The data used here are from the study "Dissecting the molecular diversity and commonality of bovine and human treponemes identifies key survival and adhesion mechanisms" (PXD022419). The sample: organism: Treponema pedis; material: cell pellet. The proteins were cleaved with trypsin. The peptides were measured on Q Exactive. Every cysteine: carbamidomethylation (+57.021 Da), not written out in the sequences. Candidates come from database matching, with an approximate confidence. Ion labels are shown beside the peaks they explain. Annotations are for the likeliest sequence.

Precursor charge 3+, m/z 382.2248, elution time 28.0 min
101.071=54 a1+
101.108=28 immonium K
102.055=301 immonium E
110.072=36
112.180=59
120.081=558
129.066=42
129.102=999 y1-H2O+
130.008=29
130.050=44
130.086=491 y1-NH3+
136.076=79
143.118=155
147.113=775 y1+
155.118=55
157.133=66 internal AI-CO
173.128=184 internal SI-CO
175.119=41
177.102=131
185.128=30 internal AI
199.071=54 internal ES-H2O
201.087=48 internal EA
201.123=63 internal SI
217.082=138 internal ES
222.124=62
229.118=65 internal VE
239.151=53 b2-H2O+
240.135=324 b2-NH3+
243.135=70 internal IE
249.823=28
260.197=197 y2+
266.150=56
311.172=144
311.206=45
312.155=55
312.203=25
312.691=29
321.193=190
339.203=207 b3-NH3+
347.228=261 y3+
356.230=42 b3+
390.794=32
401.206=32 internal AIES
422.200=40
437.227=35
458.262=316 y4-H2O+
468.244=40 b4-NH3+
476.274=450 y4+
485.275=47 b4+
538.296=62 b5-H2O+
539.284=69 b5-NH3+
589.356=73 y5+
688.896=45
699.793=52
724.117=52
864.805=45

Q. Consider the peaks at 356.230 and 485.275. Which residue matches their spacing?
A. Observed difference: 129.045. Matching residue: glutamate (E). Residue mass: 129.043.

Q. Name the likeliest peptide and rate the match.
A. QKVEAIESIK
Est. probability: 99%

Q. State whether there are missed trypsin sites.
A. Yes; the enzyme missed 1, after K2.

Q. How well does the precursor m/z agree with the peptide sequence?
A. The calculated value is m/z 382.2239, and the resulting error is +2.3 ppm.

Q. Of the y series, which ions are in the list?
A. y1, y2, y3, y4 and y5.